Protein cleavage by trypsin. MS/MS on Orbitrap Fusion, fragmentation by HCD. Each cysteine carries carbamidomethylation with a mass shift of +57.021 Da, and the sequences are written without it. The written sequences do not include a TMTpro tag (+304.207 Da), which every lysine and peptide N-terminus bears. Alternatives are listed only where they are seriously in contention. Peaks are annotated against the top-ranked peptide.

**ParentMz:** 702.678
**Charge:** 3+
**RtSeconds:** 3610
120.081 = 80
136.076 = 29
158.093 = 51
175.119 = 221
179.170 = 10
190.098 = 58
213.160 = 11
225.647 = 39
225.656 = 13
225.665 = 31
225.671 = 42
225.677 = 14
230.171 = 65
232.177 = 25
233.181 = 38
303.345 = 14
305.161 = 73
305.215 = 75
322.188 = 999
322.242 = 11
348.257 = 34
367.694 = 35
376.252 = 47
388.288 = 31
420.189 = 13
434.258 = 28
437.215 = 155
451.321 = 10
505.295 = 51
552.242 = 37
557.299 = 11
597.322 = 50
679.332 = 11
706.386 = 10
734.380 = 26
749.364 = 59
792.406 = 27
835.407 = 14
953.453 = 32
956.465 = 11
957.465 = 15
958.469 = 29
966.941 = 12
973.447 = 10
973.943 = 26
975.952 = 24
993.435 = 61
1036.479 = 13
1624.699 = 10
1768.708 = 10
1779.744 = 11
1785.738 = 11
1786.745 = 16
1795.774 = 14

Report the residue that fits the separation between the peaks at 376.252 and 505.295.
With a residue mass of 129.043, glutamate (E) matches the gap of 129.043.

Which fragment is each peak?
175.119 (y1 +R), 322.188 (y2 +F), 437.215 (y3 +D), 552.242 (y4 +D), 557.299 (y6²⁺ +KE), 679.332 (y8²⁺ +ED), 376.252 (b1 +A), 505.295 (b2 +E), 749.364 (b4 +ED), 993.435 (b6 +ED), 835.407 (b9²⁺ +KED), 158.093 (y1-NH3), 305.161 (y2-NH3), 420.189 (y3-NH3), 348.257 (a1), 792.406 (int. DEDK), 120.081 (immonium F), 305.215 (intact tag)

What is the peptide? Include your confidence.
AEEDEDKEDDFR
ID confidence: near certain, 99%

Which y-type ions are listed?
y1, y2, y3, y4, y6 and y8.